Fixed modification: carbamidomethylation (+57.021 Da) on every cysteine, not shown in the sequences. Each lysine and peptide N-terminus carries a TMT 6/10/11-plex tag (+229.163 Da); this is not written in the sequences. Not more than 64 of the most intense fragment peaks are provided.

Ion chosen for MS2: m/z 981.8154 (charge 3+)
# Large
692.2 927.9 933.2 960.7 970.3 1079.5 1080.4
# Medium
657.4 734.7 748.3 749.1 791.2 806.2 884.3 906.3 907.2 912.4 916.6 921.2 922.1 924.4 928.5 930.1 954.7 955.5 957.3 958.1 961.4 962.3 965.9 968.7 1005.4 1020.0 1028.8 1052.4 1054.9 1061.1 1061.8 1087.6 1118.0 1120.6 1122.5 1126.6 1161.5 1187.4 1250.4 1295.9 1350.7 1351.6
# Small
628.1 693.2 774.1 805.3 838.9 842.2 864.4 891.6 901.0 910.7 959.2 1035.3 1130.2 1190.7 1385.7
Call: SGLFTNTEPHS[Phospho]ITEDVTISAVM[Oxidation]LR
Reliability: moderate, 80%
Alternative assignments: SGLFTNTEPHSIT[Phospho]EDVTISAVM[Oxidation]LR (very low, 5%); none of these (very low, 15%)
Source protein: Nuclear pore complex protein Nup107 (NUP107, P57740)
Assignments for the first candidate:
657.4	b10^2
692.2	y6
693.2	y6 M+1
748.3	b12-98^2
805.3	y7
884.3	y15^2
906.3	y8
912.4	b14^2
933.2	y16^2
970.3	b15^2 or b16-98^2
1005.4	y9
1079.5	b8
1080.4	b8 M+1
1120.6	y10
1126.6	b18^2
1350.7	y12

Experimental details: The origin of the sample is Homo sapiens. The study examines how short (3 h) amino acid withdrawal remodels the phosphoproteome of cytosolic and nuclear fractions of HEK293T cells. Fractionated samples from fed and starved cells were combined by TMT labelling, enriched for phosphopeptides and split into high-pH fractions. The sample: strain: HEK293T; material: cells; extract: phosphopeptide enrichment (Fe-NTA); fraction: 6. Proteins were proteolysed with trypsin. Data were collected with CID fragmentation on Orbitrap Fusion Lumos. Fragment m/z values are accurate only to about 0.5.